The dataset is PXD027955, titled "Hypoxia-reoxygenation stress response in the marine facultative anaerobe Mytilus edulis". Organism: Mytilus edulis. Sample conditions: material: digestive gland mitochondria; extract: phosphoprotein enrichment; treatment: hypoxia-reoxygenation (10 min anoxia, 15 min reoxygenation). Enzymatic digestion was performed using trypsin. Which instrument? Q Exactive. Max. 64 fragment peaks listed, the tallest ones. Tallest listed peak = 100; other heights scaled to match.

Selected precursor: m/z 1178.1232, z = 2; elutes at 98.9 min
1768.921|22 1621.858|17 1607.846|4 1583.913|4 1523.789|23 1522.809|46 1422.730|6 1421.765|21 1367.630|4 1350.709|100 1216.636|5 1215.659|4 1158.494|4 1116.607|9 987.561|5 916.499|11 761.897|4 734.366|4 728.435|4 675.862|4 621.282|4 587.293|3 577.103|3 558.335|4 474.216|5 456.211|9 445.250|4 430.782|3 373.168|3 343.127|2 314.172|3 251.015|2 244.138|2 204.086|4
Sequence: ISGDTIFVTAPHEATSGIIGVNR
Match confidence: 99%
Error: +3.7 ppm; Matched intensity: 75%; Precursor neutral mass: 2354.232 Da; Order not fixed by the main ion series: I1-D4, P11-H12, A14-S16, G17-I18, G20-R23
Peak labels: 373.168 is b4 | 445.250 is y4 | 456.211 is b5-H2O | 474.216 is b5 | 558.335 is y5 | 587.293 is b6 | 675.862 is y13++ | 728.435 is y7 | 734.366 is b7 | 761.897 is y15++ | 987.561 is y10 | 1116.607 is y11 | 1350.709 is y13 | 1421.765 is y14 | 1522.809 is y15 | 1621.858 is y16 | 1768.921 is y17